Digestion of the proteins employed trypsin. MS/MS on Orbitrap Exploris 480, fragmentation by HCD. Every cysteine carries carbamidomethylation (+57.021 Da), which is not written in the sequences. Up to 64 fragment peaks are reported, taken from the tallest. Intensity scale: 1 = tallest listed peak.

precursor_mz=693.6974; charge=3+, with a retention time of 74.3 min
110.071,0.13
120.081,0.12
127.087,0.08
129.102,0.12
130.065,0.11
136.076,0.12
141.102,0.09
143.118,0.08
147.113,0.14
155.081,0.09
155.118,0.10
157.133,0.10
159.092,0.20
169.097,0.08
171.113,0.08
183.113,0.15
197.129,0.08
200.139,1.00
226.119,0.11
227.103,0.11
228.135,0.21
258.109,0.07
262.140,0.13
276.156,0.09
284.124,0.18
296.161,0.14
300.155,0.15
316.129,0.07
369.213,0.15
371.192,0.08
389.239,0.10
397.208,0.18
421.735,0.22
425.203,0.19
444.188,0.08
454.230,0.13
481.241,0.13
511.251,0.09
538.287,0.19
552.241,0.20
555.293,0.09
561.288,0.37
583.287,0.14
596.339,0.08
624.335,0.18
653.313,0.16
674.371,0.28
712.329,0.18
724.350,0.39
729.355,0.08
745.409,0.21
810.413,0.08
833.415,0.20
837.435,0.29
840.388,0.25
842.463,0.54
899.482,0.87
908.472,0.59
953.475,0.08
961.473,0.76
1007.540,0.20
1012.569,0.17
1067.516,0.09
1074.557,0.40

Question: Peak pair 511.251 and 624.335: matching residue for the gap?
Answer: For a gap of 113.084, the match is leucine or isoleucine (L/I), with residue mass 113.084.

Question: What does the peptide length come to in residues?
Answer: It has 19 residues.

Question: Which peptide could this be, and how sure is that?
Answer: NLPEGLWEQIGPALGDIEK
Assignment confidence: confident, 99%

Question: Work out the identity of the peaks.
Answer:
129.102 → y1-H2O
147.113 → y1
159.092 → immonium W
200.139 → a2
226.119 → internal GPA
228.135 → b2
276.156 → y2
284.124 → internal PEG
300.155 → internal EGL
371.192 → internal EQI
389.239 → y3
397.208 → internal LPEG
421.735 → y8^2+
444.188 → internal WEQ
454.230 → b4
511.251 → b5
561.288 → y5
583.287 → internal PEGLW
596.339 → a6
624.335 → b6
674.371 → y6
712.329 → internal PEGLWE
745.409 → y7
810.413 → b7
842.463 → y8
899.482 → y9
1012.569 → y10
1067.516 → b9